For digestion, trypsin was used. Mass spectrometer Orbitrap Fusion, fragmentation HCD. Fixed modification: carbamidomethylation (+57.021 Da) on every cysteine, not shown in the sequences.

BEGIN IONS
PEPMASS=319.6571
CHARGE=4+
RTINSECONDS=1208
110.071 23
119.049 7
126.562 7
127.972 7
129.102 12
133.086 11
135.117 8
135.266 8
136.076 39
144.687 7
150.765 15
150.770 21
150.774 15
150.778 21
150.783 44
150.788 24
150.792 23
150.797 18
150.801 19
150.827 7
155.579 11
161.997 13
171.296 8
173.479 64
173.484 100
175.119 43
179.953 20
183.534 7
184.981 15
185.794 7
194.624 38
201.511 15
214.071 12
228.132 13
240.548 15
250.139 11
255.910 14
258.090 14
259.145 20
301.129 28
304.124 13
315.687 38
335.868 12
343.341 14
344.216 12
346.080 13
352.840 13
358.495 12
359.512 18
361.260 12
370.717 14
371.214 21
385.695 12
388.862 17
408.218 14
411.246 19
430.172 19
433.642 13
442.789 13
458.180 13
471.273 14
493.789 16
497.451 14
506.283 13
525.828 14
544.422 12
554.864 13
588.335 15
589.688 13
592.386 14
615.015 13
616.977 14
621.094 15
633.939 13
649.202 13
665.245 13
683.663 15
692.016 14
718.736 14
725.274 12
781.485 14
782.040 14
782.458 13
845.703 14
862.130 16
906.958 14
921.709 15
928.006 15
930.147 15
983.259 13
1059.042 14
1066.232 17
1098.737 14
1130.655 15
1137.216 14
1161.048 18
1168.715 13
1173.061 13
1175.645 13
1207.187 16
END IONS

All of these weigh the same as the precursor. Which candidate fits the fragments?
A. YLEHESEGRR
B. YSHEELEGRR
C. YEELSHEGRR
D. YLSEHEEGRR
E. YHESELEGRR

Option E.

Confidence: 0.99
Peak assignments: {"175.119": "y1", "136.076": "imm Y", "315.687": "y5²⁺", "194.624": "y3²⁺", "301.129": "b2", "110.071": "imm H", "371.214": "y3-NH3", "259.145": "y4²⁺", "430.172": "b3", "250.139": "y4-H2O²⁺"}